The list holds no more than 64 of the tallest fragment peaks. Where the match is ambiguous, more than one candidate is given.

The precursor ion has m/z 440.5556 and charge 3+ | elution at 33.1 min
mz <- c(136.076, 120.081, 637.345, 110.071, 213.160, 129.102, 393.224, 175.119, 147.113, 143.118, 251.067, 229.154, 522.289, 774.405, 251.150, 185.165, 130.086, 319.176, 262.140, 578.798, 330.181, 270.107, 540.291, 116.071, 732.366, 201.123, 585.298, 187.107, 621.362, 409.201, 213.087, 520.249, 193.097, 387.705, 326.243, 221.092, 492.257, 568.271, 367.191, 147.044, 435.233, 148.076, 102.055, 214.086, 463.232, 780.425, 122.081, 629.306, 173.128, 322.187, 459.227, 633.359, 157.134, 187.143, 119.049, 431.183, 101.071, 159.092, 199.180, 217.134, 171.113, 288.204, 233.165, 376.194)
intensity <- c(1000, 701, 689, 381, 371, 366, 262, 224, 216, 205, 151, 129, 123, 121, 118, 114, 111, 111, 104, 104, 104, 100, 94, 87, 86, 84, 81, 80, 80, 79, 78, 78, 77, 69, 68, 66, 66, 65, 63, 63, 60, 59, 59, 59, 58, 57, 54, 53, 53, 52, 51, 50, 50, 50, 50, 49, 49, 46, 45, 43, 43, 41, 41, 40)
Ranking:
1. YGPDLHPFAFR, probability 99%
Calculated mass: 1318.6459 Da
Mass error: -0.7 ppm
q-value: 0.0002
Order not fixed by the main ion series: P3-L5
Ion assignments: 136.076 immonium Y; 120.081 immonium F; 637.345 y5; 110.071 immonium H; 393.224 y3; 175.119 y1; 774.405 y6; 251.150 LH internal; 319.176 y5++; 262.140 y4-NH3++; 578.798 y10++; 270.107 GPD internal; 540.291 y4; 213.087 PD internal; 193.097 a2; 387.705 y6++; 221.092 b2; 463.232 PDLH internal; 322.187 y2; 376.194 y3-NH3

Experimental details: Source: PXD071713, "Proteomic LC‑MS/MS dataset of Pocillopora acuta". Sample from Pocillopora acuta. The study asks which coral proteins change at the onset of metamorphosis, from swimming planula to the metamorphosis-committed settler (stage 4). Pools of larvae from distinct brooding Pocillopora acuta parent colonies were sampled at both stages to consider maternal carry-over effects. Conditions of this sample: material: whole larvae (pool of 10); time: stage 4 settler. Proteins were proteolysed with trypsin. MS/MS on Q Exactive HF, fragmentation by HCD.